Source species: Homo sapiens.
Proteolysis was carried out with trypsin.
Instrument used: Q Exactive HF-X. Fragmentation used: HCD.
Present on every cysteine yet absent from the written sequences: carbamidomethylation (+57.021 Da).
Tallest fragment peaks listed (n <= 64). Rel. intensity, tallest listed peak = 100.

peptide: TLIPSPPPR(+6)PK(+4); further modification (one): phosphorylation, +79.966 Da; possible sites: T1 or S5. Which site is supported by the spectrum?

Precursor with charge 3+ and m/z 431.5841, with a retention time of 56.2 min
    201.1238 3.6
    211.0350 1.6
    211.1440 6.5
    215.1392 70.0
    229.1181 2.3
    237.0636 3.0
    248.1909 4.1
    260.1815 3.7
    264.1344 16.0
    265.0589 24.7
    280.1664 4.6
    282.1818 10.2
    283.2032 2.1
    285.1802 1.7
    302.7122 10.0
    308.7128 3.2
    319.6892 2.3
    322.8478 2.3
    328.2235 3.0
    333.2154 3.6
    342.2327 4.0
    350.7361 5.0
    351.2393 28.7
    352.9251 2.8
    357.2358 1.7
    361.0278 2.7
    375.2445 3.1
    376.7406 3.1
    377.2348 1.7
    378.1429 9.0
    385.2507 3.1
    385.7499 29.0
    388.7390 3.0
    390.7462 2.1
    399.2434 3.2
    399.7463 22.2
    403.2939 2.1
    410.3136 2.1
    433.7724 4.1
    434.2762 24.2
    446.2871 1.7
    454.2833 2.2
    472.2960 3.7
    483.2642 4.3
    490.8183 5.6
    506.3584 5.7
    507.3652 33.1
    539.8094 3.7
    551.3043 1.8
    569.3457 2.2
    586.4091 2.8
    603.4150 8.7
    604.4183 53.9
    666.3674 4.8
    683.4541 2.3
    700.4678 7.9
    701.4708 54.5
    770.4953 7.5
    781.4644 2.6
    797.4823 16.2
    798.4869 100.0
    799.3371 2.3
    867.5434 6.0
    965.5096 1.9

Modification site S5, peptide TLIPS(ph)PPPR(+6)PK(+4). A fit to b_2+ at 215.1392, y_8++ at 483.2642 and y_9++ at 539.8094 is obtained with S5 and not with T1.

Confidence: high
Identified fragments: {"int IP": 211.1440, "b_2+": 215.1392, "int PS(ph)-CO": 237.0636, "y_2+": 248.1909, "int PR(+6)": 260.1815, "int PS(ph)": 265.0589, "y_5++": 302.7122, "b_3+": 328.2235, "y_6++": 351.2393, "int PPR(+6)": 357.2358, "int IPS(ph)": 378.1429, "y_7-H3PO4++": 385.7499, "y_3+": 410.3136, "y_8-H3PO4++": 434.2762, "y_8++": 483.2642, "y_9-H3PO4++": 490.8183, "y_4+": 507.3652, "y_9++": 539.8094, "y_5+": 604.4183, "y_6+": 701.4708, "y_7-H3PO4+": 770.4953, "y_8-H3PO4+": 867.5434}